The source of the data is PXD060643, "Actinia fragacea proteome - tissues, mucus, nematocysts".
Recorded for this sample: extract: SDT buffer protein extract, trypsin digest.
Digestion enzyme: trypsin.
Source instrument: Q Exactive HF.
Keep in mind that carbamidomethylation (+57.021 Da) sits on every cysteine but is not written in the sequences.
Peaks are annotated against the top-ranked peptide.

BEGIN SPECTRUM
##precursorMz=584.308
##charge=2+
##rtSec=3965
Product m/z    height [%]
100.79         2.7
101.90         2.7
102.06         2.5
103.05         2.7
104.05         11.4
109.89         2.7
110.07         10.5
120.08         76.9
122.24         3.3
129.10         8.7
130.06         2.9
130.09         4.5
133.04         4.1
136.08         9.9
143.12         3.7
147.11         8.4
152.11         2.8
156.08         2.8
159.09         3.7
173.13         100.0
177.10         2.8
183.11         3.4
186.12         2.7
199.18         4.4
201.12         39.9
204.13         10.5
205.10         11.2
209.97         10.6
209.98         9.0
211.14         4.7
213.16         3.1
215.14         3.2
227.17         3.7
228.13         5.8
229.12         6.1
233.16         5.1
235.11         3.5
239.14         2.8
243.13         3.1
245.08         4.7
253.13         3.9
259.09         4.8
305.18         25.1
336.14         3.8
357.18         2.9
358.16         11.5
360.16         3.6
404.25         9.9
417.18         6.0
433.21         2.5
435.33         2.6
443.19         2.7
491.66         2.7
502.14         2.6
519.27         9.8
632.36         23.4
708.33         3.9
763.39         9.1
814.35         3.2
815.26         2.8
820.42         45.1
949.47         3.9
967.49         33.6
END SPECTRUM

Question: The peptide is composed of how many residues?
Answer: The peptide has 11 residues.

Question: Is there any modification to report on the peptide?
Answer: No.

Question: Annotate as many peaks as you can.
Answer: 147.11 y1+, 204.13 y2+, 305.18 y3+, 404.25 y4+, 519.27 y5+, 632.36 y6+, 763.39 y7+, 820.42 y8+, 967.49 y9+, 201.12 b2+, 129.10 y1-H2O+, 130.09 y1-NH3+, 186.12 y2-H2O+, 949.47 y9-H2O+, 183.11 b2-H2O+, 173.13 a2+, 177.10 internal FG-CO, 205.10 internal FG, 229.12 internal LD, 336.14 internal FGM, 360.16 internal MLD, 417.18 internal GMLD, 104.05 imm. M, 120.08 imm. F

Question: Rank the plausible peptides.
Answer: SLFGMLDVTGK (near certain, 99%)

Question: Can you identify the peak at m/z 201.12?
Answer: The identity of the m/z 201.12 peak is b2+: the first 2 residues (SL), charge 1+.

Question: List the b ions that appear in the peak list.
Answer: b2.

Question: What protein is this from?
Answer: EF-hand calcium-binding domain-containing protein 10-like (LOC116301226, A0A6P8IH60, Actinia tenebrosa), residues 68 to 78.

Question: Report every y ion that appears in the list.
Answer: y1, y2, y3, y4, y5, y6, y7, y8 and y9.